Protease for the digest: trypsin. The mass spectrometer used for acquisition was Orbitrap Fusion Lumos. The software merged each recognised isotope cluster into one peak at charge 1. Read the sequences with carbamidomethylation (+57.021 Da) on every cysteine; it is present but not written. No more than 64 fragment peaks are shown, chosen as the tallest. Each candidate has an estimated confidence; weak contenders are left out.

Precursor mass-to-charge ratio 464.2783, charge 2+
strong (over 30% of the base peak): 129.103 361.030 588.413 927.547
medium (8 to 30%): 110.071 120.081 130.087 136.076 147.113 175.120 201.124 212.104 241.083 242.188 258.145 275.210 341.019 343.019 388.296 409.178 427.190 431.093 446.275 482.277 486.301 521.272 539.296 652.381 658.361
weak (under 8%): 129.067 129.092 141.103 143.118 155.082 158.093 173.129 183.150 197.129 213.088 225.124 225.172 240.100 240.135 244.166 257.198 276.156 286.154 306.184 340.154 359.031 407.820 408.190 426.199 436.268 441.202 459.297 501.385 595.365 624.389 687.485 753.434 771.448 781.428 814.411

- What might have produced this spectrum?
  (pyro)-QEVSILKK
Assignment confidence: 99%

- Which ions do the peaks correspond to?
  129.103 [y1-H2O]; 130.087 [y1-NH3]; 147.113 [y1]; 213.088 [a2]; 241.083 [b2]; 257.198 [y2-H2O]; 275.210 [y2]; 340.154 [b3]; 388.296 [y3]; 409.178 [b4-H2O]; 427.190 [b4]; 501.385 [y4]; 588.413 [y5]; 687.485 [y6]

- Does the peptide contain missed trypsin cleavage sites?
  The peptide has 1, after K7.

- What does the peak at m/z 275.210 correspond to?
  The peak at m/z 275.210 is assigned to y2, which represents the last 2 residues (KK), charge 1+.

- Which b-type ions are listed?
  b2, b3 and b4.

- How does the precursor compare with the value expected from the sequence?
  Calc. m/z 464.2791, error -1.8 ppm.